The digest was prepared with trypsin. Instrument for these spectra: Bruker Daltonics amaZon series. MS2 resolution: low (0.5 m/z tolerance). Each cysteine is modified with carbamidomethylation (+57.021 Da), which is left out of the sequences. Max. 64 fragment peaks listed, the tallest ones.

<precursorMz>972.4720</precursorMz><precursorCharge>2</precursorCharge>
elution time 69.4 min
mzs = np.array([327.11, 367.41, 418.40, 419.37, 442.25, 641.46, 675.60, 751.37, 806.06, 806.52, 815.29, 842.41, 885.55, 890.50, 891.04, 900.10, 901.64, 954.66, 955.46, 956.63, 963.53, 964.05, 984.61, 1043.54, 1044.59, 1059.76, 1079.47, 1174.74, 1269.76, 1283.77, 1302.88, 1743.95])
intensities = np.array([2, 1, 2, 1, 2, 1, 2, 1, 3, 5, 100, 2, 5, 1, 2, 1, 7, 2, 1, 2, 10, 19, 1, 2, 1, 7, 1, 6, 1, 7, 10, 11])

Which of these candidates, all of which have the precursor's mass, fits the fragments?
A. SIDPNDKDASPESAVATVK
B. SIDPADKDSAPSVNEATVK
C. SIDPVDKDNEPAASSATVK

Option A. The number of matched b and y ions is 12 for A, 5 for B and 5 for C.

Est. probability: 99%
Ion assignments: 418.40 (y4), 675.60 (y7), 806.06 (y16-H2O^2+), 815.29 (y16^2+), 885.55 (b8), 901.64 (y9), 956.63 (b9), 963.53 (p-H2O^2+), 1043.54 (b10), 1044.59 (b10 13C), 1059.76 (y11), 1174.74 (y12), 1269.76 (b12), 1302.88 (y13), 1743.95 (y17)